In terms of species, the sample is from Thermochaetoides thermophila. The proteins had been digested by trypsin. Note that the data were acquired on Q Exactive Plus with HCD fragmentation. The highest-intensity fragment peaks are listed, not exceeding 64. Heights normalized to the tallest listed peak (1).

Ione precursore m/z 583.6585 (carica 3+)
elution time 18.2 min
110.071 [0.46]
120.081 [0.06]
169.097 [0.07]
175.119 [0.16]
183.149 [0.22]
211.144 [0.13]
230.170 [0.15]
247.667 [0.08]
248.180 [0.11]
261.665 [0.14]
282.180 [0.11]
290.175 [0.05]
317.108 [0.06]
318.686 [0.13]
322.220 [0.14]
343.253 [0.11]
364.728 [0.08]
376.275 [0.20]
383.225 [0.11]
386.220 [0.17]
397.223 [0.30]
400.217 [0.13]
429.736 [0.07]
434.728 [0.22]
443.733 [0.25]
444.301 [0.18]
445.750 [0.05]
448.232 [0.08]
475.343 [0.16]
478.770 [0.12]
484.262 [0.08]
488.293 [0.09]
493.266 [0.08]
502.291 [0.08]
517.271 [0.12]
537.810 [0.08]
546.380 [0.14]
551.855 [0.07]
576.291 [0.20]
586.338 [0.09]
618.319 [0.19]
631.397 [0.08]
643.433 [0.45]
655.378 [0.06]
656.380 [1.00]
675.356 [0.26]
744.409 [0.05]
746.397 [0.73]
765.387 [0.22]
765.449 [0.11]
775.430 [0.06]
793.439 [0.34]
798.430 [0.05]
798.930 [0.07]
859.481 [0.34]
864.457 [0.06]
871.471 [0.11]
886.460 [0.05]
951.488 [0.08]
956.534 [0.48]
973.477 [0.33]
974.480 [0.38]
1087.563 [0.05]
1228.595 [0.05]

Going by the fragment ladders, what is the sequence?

Converting the precursor at m/z 583.6585 (3+) to neutral mass gives 1747.954 Da.

Series: y; read from: C-terminus; start: water plus a proton (19.018):
y1 175.119: +156.101 = R
y(n) 448.232: +273.113 = maybe C(+57.02) + L/I, or S + W; order not shown
y(n) 576.291: +128.059 = Q
y(n) 675.356: +99.065 = V
y(n) 746.397: +71.041 = A
y(n) 859.481: +113.084 = L/I
y(n) 956.534: +97.053 = P
From the final y ion to the full peptide (MH+): 792.43 = an open gap

b ladder from the N-terminus, baseline proton = 1.007:
b1 343.253: +342.246 = L/I with the terminal +229.16
b2 444.301: +101.048 = T
b4 656.380: +212.079 = maybe D + P; order not shown
b5 793.439: +137.059 = H

The steps fix [TMT6plex]-LT<gap 212.079>HPLAVQ<gap 273.113>R, where a mass stands for residues that they leave open. Each L may be isoleucine.

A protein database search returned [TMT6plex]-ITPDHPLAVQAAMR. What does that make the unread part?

PD weighs 212.080, for the gap of 212.079.
AAM weighs 273.115, for the gap of 273.113.
The whole peptide comes to 1747.961 Da, against 1747.954 measured.

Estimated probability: 99%
Peaks accounted for: 110.071 is H immonium, 175.119 is y1+, 183.149 is int PL-CO, 211.144 is int PL, 230.170 is tag ion, 282.180 is int PLA, 343.253 is b1+, 397.223 is b5++, 444.301 is b2+, 445.750 is b6++, 448.232 is y4+, 478.770 is y9++, 502.291 is b7++, 537.810 is b8++, 576.291 is y5+, 656.380 is b4+, 675.356 is y6+, 746.397 is y7+, 765.449 is a5+, 775.430 is b5-H2O+, 793.439 is b5+, 859.481 is y8+, 956.534 is y9+